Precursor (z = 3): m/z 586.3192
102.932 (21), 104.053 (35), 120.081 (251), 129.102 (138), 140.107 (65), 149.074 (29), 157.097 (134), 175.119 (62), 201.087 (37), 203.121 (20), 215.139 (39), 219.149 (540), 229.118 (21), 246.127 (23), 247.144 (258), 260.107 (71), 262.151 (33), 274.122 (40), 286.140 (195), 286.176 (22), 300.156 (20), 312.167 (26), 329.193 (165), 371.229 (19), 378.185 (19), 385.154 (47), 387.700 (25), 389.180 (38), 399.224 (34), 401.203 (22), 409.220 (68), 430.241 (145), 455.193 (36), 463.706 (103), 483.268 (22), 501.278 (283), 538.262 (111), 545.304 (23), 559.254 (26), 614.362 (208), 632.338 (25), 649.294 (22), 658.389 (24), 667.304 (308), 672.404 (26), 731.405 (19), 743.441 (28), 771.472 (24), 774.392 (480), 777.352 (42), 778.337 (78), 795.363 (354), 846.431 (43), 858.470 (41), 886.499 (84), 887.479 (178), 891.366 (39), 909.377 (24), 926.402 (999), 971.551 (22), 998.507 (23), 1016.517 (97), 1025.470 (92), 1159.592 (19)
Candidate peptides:
  LSNK(prop)VEAIDVEEAKR, 35%
Marked peaks: 175.119 is y1 | 632.338 is y5 | 731.405 is y6 | 846.431 is y7 | 1159.592 is y10

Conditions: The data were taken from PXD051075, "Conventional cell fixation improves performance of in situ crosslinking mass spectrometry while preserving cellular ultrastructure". Species listed for the study: Escherichia coli and Homo sapiens. Proteins were proteolysed with trypsin. The fragmentation method was HCD, and the measurements were made on Orbitrap Eclipse.